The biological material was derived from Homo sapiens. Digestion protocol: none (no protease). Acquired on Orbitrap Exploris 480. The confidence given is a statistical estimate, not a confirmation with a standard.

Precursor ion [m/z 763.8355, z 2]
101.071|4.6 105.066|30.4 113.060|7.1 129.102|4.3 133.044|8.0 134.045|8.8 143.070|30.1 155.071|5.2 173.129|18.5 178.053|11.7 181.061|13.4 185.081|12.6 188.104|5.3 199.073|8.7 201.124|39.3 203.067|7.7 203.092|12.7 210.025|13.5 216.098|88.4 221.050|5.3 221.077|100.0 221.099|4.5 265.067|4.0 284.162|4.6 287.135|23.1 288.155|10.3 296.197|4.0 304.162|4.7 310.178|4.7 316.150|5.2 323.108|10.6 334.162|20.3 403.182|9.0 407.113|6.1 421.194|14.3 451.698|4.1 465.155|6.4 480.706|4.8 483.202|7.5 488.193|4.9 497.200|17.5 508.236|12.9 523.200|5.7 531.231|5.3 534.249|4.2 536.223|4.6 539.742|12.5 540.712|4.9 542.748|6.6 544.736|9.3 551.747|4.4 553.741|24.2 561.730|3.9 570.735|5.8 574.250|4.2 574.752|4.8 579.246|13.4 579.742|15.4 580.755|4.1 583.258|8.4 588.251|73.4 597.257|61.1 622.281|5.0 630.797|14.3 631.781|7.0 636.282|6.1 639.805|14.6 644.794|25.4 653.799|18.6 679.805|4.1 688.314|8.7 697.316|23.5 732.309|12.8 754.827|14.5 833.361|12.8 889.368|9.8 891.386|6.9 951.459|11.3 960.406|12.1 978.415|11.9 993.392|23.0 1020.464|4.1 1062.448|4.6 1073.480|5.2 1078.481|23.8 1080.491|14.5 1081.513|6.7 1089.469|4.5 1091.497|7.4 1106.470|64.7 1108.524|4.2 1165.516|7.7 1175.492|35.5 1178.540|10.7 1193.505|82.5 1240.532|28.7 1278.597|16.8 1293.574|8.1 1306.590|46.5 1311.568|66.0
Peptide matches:
1. SQAC(cam)ERTC(cam)LSLSD, high, 99%
Mods: carbamidomethylation on C4 and carbamidomethylation on C8
Molecular formula: C58H99N19O25S2
Precursor mass error: +4.2 ppm
Intensity explained: 70%
Cleavages seen: 11 of 12
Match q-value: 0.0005
Protein match: Mucin-6 (MUC6, Q6W4X9)
Residues: 674-686
Organism: Homo sapiens
Residues whose order the peaks leave open: S1-Q2
Marked peaks: {"101.071": "immonium Q", "133.044": "immonium C(cam)", "134.045": "y1", "173.129": "internal-LS-CO", "188.104": "a2", "199.073": "b2-NH3", "201.124": "internal-LS", "203.067": "y2-H2O", "216.098": "b2", "221.077": "y2", "287.135": "b3", "288.155": "internal-SLS", "316.150": "y3-H2O", "334.162": "y3", "403.182": "y4-H2O", "421.194": "y4", "488.193": "b8-H2O^2", "497.200": "b8^2", "544.736": "b9-H2O^2", "553.741": "b9^2", "588.251": "b10-H2O^2", "597.257": "b10^2", "644.794": "b11-H2O^2", "653.799": "b11^2", "688.314": "b12-H2O^2", "697.316": "b12^2", "732.309": "b6", "754.827": "prec-H2O^2", "833.361": "b7", "951.459": "y8", "993.392": "b8", "1078.481": "a9", "1080.491": "y9", "1106.470": "b9", "1165.516": "a10", "1175.492": "b10-H2O", "1193.505": "b10", "1240.532": "y10", "1278.597": "a11", "1306.590": "b11", "1311.568": "y11"}